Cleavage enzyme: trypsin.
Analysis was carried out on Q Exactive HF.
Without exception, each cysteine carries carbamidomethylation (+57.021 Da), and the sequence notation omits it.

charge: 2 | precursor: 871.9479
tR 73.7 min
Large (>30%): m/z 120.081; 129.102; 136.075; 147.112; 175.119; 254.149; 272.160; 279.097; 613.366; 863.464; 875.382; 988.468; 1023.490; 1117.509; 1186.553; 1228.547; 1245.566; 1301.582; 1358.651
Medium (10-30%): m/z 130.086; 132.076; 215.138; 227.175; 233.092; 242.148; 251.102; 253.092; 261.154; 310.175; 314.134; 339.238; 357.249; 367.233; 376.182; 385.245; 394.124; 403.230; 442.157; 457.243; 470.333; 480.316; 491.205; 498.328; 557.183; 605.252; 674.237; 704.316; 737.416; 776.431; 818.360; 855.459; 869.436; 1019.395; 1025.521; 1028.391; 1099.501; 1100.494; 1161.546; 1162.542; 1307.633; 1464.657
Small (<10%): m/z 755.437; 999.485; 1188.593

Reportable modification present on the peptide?
No modifications to list.

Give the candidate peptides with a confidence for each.
LGTLLQEIGNVNDDGGK
Estimated probability: 99%
Also possible: n/a

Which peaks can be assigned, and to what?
[(129.10, "y1-18"), (130.09, "y1-17"), (147.11, "y1"), (254.15, "b3-18"), (261.15, "y3"), (272.16, "b3"), (357.25, "a4"), (367.23, "b4-18"), (376.18, "y4"), (385.25, "b4"), (470.33, "a5"), (480.32, "b5-18"), (491.21, "y5"), (498.33, "b5"), (605.25, "y6"), (704.32, "y7"), (737.42, "b7-18"), (818.36, "y8"), (875.38, "y9"), (988.47, "y10"), (1099.50, "y11-18"), (1117.51, "y11"), (1228.55, "y12-17"), (1245.57, "y12"), (1358.65, "y13")]
Probable co-eluting peptide: NCHDFFFVDHEYEPSEVFYK (3+), giving y2 310.18, y3 457.24, b5 674.24, y7 869.44, y9 1161.55